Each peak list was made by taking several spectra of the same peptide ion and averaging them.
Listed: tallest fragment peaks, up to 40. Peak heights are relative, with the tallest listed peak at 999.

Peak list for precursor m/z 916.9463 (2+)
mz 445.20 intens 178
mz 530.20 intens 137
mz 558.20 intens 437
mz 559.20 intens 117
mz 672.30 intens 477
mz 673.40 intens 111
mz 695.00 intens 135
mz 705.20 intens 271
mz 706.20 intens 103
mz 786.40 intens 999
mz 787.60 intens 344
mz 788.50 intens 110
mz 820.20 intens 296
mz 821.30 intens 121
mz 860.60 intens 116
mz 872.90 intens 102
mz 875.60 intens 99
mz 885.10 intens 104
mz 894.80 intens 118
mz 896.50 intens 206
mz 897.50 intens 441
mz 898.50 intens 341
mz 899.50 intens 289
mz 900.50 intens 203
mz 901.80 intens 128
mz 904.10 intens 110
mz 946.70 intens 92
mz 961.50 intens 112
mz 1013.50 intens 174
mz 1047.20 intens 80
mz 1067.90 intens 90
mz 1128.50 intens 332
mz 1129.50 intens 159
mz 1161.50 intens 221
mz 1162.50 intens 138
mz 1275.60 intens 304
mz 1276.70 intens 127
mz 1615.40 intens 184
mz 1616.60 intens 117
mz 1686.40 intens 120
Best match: Q(pyro)FWIFDVQNPEEVAK (confident)
Chemical formula: C87H121N19O25 | Calculated monoisotopic mass: 1831.8781 Da | Bond coverage: 6 of 14 | From protein: Platelet glycoprotein 4 (Cd36, Q07969) | Residues: 64-78 | Protein's organism: Rattus norvegicus | Stretches of unproven order: Q1-W3, V7-Q8, P10-K15
Interpreted peaks:
mz 445.20 intens 178 <b3>
mz 530.20 intens 137 <a4>
mz 558.20 intens 437 <b4>
mz 559.20 intens 117 <b4 M+1>
mz 672.30 intens 477 <y6>
mz 673.40 intens 111 <y6 M+1>
mz 695.00 intens 135 <y12^2>
mz 705.20 intens 271 <b5>
mz 706.20 intens 103 <b5 M+1>
mz 786.40 intens 999 <y7>
mz 787.60 intens 344 <y7 M+1>
mz 788.50 intens 110 <?>
mz 820.20 intens 296 <b6>
mz 821.30 intens 121 <b6 M+1>
mz 860.60 intens 116 <?>
mz 872.90 intens 102 <?>
mz 875.60 intens 99 <?>
mz 885.10 intens 104 <?>
mz 894.80 intens 118 <?>
mz 896.50 intens 206 <?>
mz 897.50 intens 441 <?>
mz 898.50 intens 341 <?>
mz 899.50 intens 289 <?>
mz 900.50 intens 203 <?>
mz 901.80 intens 128 <?>
mz 904.10 intens 110 <?>
mz 946.70 intens 92 <?>
mz 961.50 intens 112 <?>
mz 1013.50 intens 174 <y9>
mz 1047.20 intens 80 <b8>
mz 1067.90 intens 90 <?>
mz 1128.50 intens 332 <y10>
mz 1129.50 intens 159 <y10 M+1>
mz 1161.50 intens 221 <b9>
mz 1162.50 intens 138 <b9 M+1>
mz 1275.60 intens 304 <y11>
mz 1276.70 intens 127 <y11 M+1>
mz 1615.40 intens 184 <?>
mz 1616.60 intens 117 <?>
mz 1686.40 intens 120 <?>

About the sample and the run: The biological source of the sample is Rattus norvegicus. Fragmentation used: CID. Fragments were measured at unit resolution, so match them within 0.5 m/z.